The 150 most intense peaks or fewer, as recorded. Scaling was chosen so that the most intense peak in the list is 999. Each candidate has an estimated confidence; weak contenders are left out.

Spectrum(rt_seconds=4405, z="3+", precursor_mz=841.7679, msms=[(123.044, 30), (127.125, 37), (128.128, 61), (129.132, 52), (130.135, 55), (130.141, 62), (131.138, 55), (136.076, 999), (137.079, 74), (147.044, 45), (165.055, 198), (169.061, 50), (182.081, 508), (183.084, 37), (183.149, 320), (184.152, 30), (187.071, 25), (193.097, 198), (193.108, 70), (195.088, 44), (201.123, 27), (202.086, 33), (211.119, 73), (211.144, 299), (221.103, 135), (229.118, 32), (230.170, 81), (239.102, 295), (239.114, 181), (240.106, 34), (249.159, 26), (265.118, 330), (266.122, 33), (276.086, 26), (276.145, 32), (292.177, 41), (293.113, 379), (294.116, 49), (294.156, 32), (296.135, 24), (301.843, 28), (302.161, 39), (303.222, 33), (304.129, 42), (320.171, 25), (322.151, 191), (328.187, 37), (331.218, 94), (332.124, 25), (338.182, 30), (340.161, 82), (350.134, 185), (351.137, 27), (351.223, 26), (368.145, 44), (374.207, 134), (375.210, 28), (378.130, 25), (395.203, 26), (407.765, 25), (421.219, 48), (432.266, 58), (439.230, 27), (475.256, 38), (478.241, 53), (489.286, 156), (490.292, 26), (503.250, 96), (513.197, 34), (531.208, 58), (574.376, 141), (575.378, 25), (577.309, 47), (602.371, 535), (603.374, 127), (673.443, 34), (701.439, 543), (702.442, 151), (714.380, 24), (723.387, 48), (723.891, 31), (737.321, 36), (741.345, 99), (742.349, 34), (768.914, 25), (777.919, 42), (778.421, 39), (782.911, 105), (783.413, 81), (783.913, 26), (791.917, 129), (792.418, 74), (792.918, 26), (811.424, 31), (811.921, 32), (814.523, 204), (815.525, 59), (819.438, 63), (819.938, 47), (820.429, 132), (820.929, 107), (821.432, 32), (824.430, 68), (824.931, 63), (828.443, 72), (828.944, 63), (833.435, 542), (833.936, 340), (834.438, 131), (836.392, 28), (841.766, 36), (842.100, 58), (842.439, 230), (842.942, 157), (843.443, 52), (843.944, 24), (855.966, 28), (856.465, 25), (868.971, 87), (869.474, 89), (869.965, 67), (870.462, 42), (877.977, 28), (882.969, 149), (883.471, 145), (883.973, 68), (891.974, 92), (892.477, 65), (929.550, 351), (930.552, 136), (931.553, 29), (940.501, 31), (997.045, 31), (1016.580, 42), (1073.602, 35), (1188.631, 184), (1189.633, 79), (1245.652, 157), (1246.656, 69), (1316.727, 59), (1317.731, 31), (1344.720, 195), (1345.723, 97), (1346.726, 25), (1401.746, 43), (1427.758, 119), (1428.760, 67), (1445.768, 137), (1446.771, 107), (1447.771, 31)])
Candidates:
- (tmt)-TTGIVLDSGDGVTHTVPIYEGY [very high]
Modified residues: a TMT 6/10/11-plex tag on the N-terminus | Formula: C110[13C]4H176N25[15N]O38 | Theoretical neutral mass: 2522.2743 Da | Precursor error: +3.0 ppm | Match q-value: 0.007 | Precursor neutral mass: 2522.282 Da | Cleavage: one end was not made by the enzyme | Order taken from the database: T15-V16
Fragment assignments: reporter (127.125), reporter (128.128), reporter (129.132), reporter (130.135), reporter (130.141), reporter (131.138), imm(Y) (136.076), imm(Y) iso1 (137.079), internal EG-H2O (169.061), y1 (182.081), y1 iso1 (183.084), internal PI-CO (183.149), internal PI-CO iso1 (184.152), internal EG (187.071), internal VT (201.123), internal TH-CO (211.119), internal PI (211.144), internal TH-H2O (221.103), internal LD (229.118), cleaved tag (230.170), y2 (239.102), internal TH (239.114), y2 iso1 (240.106), internal YE-CO (265.118), internal YE-CO iso1 (266.122), internal YE (293.113), internal YE iso1 (294.116), a1 (303.222), internal VTH-H2O (320.171), internal THT-H2O (322.151), internal VLD (328.187), b1 (331.218), internal VTH (338.182), internal THT (340.161), y3-H2O (350.134), y3-H2O iso1 (351.137), y3 (368.145), internal PIY (374.207), internal PIY iso1 (375.210), internal GVTH (395.203), b2 (432.266), internal VTHT (439.230), b3 (489.286), b3 iso1 (490.292), internal PIYE (503.250), y4-H2O (513.197), y4 (531.208), a4 (574.376), a4 iso1 (575.378), b4 (602.371), b4 iso1 (603.374), a5 (673.443), b5 (701.439), b5 iso1 (702.442), y6 (741.345), y6 iso1 (742.349), b14-H2O(2+) (782.911), b14-H2O(2+) iso1 (783.413), b14-H2O(2+) iso2 (783.913), b14(2+) (791.917), b14(2+) iso1 (792.418), b14(2+) iso2 (792.918), b6 (814.523), b6 iso1 (815.525), b15-H2O(2+) (833.435), b15-H2O(2+) iso1 (833.936), b15-H2O(2+) iso2 (834.438), precursor(3+) (841.766), precursor(3+) iso1 (842.100), b16-H2O(2+) (882.969), b16-H2O(2+) iso1 (883.471), b16-H2O(2+) iso2 (883.973), b16(2+) (891.974), b16(2+) iso1 (892.477), b7 (929.550), b7 iso1 (930.552), b7 iso2 (931.553), b17(2+) (940.501), b18(2+) (997.045), b8 (1016.580), b9 (1073.602), b10 (1188.631), b10 iso1 (1189.633), b11 (1245.652), b11 iso1 (1246.656), a12 (1316.727), a12 iso1 (1317.731), b12 (1344.720), b12 iso1 (1345.723), b12 iso2 (1346.726), b13-H2O (1427.758), b13-H2O iso1 (1428.760), b13 (1445.768), b13 iso1 (1446.771), b13 iso2 (1447.771)

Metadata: Species: Haliotis discus hannai. Sample conditions: run type: fraction series; material: cerebral ganglion; time of day: 00:00 (group D) and 12:00 (group L) mixed in TMT set. The peptides result from digestion with trypsin. These are HCD spectra acquired on LTQ FT.